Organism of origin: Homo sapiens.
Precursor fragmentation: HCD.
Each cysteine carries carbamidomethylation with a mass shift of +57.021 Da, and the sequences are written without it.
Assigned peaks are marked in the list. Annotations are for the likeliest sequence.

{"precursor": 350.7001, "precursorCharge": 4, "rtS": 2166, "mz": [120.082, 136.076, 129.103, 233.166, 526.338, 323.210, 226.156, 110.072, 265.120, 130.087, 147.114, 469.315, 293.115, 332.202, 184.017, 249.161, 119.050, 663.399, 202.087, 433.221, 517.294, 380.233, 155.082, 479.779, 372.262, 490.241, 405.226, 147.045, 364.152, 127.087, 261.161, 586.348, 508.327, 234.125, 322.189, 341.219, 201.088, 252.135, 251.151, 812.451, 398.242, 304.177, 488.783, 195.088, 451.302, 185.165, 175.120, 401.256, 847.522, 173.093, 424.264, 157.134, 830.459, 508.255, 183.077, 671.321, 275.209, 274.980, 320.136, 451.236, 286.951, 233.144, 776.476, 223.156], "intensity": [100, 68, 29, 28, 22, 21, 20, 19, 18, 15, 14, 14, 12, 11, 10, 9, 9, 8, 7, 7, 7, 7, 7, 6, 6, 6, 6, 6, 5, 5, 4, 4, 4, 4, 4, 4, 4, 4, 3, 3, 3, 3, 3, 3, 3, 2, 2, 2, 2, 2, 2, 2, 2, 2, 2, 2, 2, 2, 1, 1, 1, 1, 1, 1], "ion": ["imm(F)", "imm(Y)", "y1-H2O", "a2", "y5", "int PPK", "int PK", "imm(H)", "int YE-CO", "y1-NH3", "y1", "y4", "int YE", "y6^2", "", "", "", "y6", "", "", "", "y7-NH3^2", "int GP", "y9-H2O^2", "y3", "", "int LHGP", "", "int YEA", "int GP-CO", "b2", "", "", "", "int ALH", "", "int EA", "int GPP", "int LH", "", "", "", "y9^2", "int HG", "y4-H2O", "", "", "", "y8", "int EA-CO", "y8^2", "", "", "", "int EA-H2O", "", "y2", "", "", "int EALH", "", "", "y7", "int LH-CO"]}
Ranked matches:
* FLYEALHGPPKK 99%
PTMs: none; Monoisotopic mass: 1398.7660 Da; Explained intensity: 82%; Organism: Homo sapiens